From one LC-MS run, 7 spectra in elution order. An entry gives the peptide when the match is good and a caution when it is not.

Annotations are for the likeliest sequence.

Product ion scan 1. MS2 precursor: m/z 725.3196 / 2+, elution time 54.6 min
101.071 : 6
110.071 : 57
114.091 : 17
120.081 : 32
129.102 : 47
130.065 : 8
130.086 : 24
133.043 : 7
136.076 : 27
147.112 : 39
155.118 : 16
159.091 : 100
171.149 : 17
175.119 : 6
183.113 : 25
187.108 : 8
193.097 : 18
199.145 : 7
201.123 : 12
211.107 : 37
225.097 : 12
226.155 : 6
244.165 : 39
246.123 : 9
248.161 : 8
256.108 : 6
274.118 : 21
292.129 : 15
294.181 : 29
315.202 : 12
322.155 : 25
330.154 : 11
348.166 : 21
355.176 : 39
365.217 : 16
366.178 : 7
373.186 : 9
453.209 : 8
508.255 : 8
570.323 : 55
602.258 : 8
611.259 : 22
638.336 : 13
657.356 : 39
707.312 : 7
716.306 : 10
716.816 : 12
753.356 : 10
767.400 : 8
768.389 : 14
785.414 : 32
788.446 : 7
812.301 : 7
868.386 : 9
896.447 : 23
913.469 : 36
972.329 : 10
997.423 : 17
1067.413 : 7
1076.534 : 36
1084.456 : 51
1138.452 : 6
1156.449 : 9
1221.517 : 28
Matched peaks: 147.112 [y1]; 294.181 [y2]; 365.217 [y3]; 638.336 [y5]; 753.356 [y6]; 868.386 [y7]; 997.423 [y8]; 1084.456 [y9]; 1221.517 [y10]; 611.259 [y10^2]; 366.178 [b3]; 453.209 [b4]; 812.301 [b7]; 972.329 [b8]; 1156.449 [b10]; 129.102 [y1-18]; 130.086 [y1-17]; 602.258 [y10-18^2]; 211.107 [b2-18]; 348.166 [b3-18]; 1067.413 [b9-18]; 1138.452 [b10-18]; 114.091 [a1]; 201.123 [a2]; 716.306 [precursor-18^2]; 716.816 [precursor-17^2]; 225.097 [int(SH)]; 110.071 [imm H]; 120.081 [imm F]; 133.043 [imm C(cam)]
Possible identities: {"[+42.0106]-VSHSEDDC[+57.0215]LAFK": 0.85}
Precursor error: +0.3 ppm | Protein's organism: Homo sapiens

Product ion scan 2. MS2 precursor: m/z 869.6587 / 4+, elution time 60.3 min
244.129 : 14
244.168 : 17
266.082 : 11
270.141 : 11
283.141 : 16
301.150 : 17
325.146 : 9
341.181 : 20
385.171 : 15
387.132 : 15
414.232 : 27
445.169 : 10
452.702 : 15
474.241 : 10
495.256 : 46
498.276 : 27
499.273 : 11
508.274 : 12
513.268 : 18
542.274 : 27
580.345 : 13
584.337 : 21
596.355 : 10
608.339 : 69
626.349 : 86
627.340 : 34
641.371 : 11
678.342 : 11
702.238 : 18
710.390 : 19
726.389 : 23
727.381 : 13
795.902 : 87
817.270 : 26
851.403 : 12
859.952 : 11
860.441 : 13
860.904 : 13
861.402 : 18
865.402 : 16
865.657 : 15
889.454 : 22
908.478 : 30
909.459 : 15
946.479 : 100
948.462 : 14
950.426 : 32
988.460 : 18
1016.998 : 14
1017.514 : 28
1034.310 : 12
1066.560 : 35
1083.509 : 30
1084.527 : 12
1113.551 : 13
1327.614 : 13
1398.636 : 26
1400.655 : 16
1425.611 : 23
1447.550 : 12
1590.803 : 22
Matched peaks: 498.276 [y4]; 726.389 [y6]; 889.454 [y7]; 946.479 [y8]; 542.274 [y9^2]; 1590.803 [y14]; 795.902 [y14^2]; 859.952 [y15^2]; 908.478 [y16^2]; 1016.998 [y18^2]; 678.342 [y18^3]; 1083.509 [y28^3]; 627.340 [b6]; 950.426 [b26^3]; 325.146 [b4-18]; 1425.611 [b13-18]; 865.402 [precursor-17^4]; 387.132 [int(PEC[+57.0215])]; 508.274 [int(PPEIA)]; 702.238 [int(PEC[+57.0215]EAD)]; 865.657 [precursor-17^4 13C]
Possible identities: {"AVGDK[+43.0058]LPEC[+57.0215]EADDGC[+57.0215]PKPPEIAHGYVEHSVR": 0.25, "[+43.0058]-AVGDKLPEC[+57.0215]EADDGC[+57.0215]PKPPEIAHGYVEHSVR": 0.10}

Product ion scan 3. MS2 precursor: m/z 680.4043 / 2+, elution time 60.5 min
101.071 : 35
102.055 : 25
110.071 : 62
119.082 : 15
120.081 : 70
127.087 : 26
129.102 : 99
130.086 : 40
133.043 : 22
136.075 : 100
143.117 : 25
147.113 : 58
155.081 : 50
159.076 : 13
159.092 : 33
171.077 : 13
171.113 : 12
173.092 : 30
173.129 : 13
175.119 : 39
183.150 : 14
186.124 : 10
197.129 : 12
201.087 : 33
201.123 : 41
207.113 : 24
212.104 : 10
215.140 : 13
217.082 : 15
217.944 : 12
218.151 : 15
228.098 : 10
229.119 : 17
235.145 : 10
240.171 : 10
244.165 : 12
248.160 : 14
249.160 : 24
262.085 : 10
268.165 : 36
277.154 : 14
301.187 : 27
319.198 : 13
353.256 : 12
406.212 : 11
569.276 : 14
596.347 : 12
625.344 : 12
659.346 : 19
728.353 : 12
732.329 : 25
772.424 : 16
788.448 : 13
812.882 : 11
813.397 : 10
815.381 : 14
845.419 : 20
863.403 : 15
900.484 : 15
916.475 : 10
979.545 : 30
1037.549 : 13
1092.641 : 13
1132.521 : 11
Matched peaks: 147.113 [y1]; 218.151 [y2]; 319.198 [y3]; 979.545 [y8]; 1092.641 [y9]; 155.081 [b2]; 268.165 [b3]; 129.102 [y1-18]; 130.086 [y1-17]; 201.123 [y2-17]; 301.187 [y3-18]; 127.087 [a2]; 240.171 [a3]; 120.081 [imm F]
Possible identities: {"GPLLNK[+57.0215]FLTTAK": 0.70}

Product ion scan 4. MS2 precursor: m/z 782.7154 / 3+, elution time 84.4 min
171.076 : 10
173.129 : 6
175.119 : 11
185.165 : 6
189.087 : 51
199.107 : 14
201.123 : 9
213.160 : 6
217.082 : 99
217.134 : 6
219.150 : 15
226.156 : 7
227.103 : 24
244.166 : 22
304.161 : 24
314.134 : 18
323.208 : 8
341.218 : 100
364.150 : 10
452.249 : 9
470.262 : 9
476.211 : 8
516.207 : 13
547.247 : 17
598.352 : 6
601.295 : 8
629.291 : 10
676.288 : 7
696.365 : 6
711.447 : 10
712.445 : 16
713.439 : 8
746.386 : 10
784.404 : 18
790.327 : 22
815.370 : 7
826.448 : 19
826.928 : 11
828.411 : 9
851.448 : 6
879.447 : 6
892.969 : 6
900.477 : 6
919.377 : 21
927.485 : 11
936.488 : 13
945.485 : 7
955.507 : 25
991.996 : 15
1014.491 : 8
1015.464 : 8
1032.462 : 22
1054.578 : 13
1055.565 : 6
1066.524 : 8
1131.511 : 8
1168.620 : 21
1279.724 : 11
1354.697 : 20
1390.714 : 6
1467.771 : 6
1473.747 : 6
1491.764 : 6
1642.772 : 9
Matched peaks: 244.166 [y2]; 341.218 [y3]; 470.262 [y4]; 598.352 [y5]; 711.447 [y6]; 955.507 [y8]; 1054.578 [y9]; 1168.620 [y10]; 1354.697 [y11]; 1467.771 [y12]; 991.996 [y16^2]; 217.082 [b2]; 364.150 [b3]; 226.156 [y2-18]; 323.208 [y3-18]; 452.249 [y4-18]; 826.928 [y13-17^2]; 189.087 [a2]; 199.107 [int(PE-28)]; 227.103 [int(PE)]; 314.134 [int(PES)]; 516.207 [int(PESW[+15.9949])]; 629.291 [int(PESW[+15.9949]L)]; 815.370 [int(PESW[+15.9949]LW)]
Possible identities: {"SEFPESW[+15.9949]LWNVEDLKEPPK": 0.60, "SEFP[+15.9949]ESWLWNVEDLKEPPK": 0.10}

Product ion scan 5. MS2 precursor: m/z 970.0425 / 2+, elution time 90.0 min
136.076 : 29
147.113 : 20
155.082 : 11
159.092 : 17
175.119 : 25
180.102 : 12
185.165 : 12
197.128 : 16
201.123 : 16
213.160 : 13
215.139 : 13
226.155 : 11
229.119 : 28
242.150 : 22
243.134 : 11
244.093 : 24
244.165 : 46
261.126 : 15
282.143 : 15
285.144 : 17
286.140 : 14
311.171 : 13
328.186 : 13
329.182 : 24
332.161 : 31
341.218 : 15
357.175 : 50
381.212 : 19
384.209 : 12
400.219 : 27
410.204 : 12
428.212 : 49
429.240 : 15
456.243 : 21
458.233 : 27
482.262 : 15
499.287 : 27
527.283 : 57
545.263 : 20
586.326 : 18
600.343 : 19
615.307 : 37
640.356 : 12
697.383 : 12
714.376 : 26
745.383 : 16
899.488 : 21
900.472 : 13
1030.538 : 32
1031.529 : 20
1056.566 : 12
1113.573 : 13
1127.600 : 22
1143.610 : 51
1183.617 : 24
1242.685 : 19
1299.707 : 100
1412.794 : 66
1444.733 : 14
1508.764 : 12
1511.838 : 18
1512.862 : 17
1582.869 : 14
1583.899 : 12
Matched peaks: 147.113 [y1]; 244.165 [y2]; 429.240 [y4]; 615.307 [y6]; 714.376 [y7]; 899.488 [y8]; 1030.538 [y9]; 1143.610 [y10]; 1242.685 [y11]; 1299.707 [y12]; 1412.794 [y13]; 1511.838 [y14]; 1582.869 [y15]; 244.093 [b3]; 357.175 [b4]; 428.212 [b5]; 527.283 [b6]; 640.356 [b7]; 697.383 [b8]; 226.155 [y2-18]; 410.204 [b5-18]; 329.182 [a4]; 400.219 [a5]; 499.287 [a6]; 185.165 [int(VI-28)]; 213.160 [int(VI)]; 242.150 [int(GLA)]; 286.140 [int(DGL)]; 341.218 [int(GLAV)]
Possible identities: {"ADGLAVIGVLMK[+57.0215]VGEANPK": 0.90}
Precursor error: +5.0 ppm | Protein's organism: Homo sapiens

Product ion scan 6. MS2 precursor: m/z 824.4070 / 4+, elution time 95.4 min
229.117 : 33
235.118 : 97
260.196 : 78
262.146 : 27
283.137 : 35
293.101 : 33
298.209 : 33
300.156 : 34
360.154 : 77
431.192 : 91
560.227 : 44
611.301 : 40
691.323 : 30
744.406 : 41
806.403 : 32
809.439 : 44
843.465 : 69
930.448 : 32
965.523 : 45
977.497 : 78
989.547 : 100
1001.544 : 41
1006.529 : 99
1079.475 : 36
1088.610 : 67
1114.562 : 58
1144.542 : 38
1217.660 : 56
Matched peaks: 260.196 [y2]; 977.497 [y10]; 1114.562 [y11]; 1144.542 [y21^2]; 235.118 [b2]; 744.406 [b7]; 843.465 [b8]; 1006.529 [b9]
Possible identities: {"HPDLPLAVYHVSGEFAM[+15.9949]LWHGAQAGAFDLK at M+1": 0.50, "HPDLPLAVYHVSGEFAMLW[+15.9949]HGAQAGAFDLK at M+1": 0.05}

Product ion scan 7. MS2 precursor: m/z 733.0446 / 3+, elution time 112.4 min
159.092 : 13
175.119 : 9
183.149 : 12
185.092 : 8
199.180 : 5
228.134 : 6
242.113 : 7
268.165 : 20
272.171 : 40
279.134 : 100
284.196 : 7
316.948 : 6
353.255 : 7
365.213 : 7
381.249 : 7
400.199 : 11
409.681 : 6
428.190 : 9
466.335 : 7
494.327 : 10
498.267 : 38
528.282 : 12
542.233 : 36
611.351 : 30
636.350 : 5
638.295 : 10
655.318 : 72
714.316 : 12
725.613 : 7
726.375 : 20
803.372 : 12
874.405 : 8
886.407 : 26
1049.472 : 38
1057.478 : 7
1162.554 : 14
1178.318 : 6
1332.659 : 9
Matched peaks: 175.119 [y1]; 272.171 [y2]; 498.267 [y4]; 611.351 [y5]; 726.375 [y6]; 886.407 [y7]; 1049.472 [y8]; 1162.554 [y9]; 1332.659 [y11]; 185.092 [b2]; 242.113 [b3]; 428.190 [b4]; 542.233 [b5]; 655.318 [b6]; 638.295 [b6-17]; 400.199 [a4]; 228.134 [int(NI)]; 268.165 [int(PIG)]; 284.196 [int(IGL)]; 381.249 [int(IPIG)]; 159.092 [imm W]
Possible identities: {"[+26.0157]-SAGWNIPIGLLYC[+57.0215]DLPEPR": 0.85}
Precursor error: +3.7 ppm | Protein's organism: Homo sapiens

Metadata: The analysed material came from Homo sapiens. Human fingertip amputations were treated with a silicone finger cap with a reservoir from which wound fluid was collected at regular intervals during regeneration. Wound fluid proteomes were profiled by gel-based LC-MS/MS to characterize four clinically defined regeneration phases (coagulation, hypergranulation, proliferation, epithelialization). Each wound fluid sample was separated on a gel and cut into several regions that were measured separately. Sample details: material: wound fluid; clinical group: fingertip amputation wound; treatment: silicone finger cap. Proteins were digested with trypsin. Which instrument? Q Exactive HF.